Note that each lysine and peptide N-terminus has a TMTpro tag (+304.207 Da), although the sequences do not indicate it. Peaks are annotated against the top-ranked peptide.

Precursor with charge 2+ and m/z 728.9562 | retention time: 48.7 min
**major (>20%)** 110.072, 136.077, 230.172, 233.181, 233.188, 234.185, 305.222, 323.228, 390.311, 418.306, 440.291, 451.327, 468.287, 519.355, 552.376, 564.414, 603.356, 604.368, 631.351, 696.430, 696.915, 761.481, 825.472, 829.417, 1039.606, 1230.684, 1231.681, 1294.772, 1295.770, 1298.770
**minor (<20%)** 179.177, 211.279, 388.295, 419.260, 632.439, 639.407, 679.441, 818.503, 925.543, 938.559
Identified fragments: y1 (451.327), y2 (552.376), y3 (639.407), y4 (696.430), y5 (825.472), y6 (938.559), y7 (1039.606), b1 (418.306), b2 (519.355), b3 (632.439), b4 (761.481), b5 (818.503), a1 (390.311)
Proposed sequence: ITLEGSTK
ID confidence: 99%
Runners-up: none close
Modifications: only the fixed ones; Formula: C52[13C]14H115N11[15N]4O20; Calculated monoisotopic mass: 1455.8794 Da; Error: +12.7 ppm; Explained intensity: 30%; Protein: Sodium channel regulatory subunit beta-4 (Scn4b, Q7M729); Observed mass: 1455.898 Da; Order taken from the database: none

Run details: Sample origin: Mus musculus. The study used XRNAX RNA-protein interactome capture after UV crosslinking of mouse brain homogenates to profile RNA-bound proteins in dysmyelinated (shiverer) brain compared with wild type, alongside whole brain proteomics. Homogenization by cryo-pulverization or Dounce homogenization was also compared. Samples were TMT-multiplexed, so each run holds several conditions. Sample details: material: whole brain. Proteins were digested with trypsin. Instrument = Q Exactive HF-X; fragmentation = HCD.